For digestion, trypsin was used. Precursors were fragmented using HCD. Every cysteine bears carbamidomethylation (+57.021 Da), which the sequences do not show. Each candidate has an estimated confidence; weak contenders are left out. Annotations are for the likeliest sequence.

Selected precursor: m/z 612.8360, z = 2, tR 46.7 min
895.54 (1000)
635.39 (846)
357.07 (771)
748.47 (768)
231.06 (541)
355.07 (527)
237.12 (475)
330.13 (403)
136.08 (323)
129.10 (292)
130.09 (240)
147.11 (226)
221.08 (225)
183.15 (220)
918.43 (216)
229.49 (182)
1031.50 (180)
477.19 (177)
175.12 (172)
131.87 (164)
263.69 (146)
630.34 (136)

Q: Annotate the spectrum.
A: 175.12 [y1] | 635.39 [y5] | 748.47 [y6] | 895.54 [y7] | 231.06 [b2] | 330.13 [b3] | 477.19 [b4]

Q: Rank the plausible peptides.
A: N[+0.9840]DVFIFSILR
Estimated confidence: 0.98
Not ruled out: n/a